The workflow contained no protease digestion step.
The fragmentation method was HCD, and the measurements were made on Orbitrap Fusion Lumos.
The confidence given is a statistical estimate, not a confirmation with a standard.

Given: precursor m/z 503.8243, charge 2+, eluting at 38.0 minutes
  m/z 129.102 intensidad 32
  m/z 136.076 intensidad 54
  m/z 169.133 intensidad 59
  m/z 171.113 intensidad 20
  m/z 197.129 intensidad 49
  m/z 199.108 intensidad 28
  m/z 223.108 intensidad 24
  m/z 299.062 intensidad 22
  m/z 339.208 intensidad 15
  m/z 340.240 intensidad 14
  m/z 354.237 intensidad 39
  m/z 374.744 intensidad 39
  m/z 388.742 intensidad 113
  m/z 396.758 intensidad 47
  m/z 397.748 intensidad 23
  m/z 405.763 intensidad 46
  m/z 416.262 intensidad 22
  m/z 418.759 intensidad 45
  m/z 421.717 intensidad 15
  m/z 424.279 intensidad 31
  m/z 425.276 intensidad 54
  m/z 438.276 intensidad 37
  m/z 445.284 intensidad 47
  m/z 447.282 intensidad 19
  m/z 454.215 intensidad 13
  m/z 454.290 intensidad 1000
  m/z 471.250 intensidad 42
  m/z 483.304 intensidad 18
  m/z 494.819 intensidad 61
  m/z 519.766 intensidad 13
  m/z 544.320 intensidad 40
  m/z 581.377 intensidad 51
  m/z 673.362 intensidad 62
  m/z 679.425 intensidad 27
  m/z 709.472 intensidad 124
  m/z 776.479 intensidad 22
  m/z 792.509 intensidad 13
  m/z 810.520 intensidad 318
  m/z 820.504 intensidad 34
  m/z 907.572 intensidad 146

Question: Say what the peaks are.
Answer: 169.13 [a2]; 171.11 [int PT-CO]; 197.13 [b2]; 199.11 [int PT]; 388.74 [b7++]; 396.76 [y7-H2O++]; 405.76 [y7++]; 425.28 [y4]; 438.28 [b8++]; 445.28 [y8-H2O++]; 454.29 [y8++]; 483.30 [int PTKR]; 494.82 [precursor-H2O++]; 581.38 [y5]; 679.43 [b6]; 709.47 [y6]; 776.48 [b7]; 792.51 [y7-H2O]; 810.52 [y7]; 907.57 [y8]

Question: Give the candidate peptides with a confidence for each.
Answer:
- VPTKRPPVL - very strong, 99%

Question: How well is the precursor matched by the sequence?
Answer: Error +0.5 ppm vs. calculated m/z 503.8240.

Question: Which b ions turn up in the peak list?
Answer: b2, b6, b7 and b8.

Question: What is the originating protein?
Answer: Large ribosomal subunit protein eL8 (RPL7A, P62424), residues 128 to 136.

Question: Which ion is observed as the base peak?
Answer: At m/z 454.290: y8++, corresponding to the last 8 residues (PTKRPPVL), charge 2+.